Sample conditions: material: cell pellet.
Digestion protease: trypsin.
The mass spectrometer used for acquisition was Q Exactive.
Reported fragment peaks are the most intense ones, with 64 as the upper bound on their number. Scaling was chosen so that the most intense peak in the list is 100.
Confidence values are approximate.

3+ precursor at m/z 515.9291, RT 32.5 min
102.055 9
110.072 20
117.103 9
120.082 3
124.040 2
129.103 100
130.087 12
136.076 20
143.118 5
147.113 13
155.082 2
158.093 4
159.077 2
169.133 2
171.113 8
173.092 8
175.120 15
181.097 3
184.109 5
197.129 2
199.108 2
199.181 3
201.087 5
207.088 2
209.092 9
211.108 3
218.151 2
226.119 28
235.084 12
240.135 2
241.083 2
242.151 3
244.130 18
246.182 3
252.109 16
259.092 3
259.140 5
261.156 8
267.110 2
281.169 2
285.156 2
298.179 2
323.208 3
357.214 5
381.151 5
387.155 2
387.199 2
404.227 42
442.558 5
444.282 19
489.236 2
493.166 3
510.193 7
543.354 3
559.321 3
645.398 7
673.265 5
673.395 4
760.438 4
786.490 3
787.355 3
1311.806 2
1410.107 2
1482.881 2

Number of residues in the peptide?
Peptide length = 13 residues.

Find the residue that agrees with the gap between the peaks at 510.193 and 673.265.
For a gap of 163.072, the match is tyrosine (Y), with residue mass 163.063.

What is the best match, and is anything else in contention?
1. NHEEYLDKLGATR (99%)

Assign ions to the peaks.
175.12	y1
404.23	y4
645.40	y6
323.21	y6²⁺
760.44	y7
252.11	b2
381.15	b3
510.19	b4
673.27	b5
158.09	y1-NH3
259.14	y2-NH3
387.20	y4-NH3
235.08	b2-NH3
493.17	b4-NH3
242.15	int(LGA)
357.21	int(LDK)
102.06	E immonium
110.07	H immonium
136.08	Y immonium

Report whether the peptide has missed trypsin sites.
Missed cleavages: 1; C-terminal to K8.

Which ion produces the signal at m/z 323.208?
The peak at m/z 323.208 is assigned to y6²⁺, which represents the last 6 residues (KLGATR), charge 2+.

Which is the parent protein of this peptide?
CoA transferase subunit A (FUT82_03415, A0AAE6M768, Treponema phagedenis), residues 288 to 300 (not unique: other genes encoding it, 1).

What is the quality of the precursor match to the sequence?
m/z (calc) = 515.9267; error = +4.6 ppm.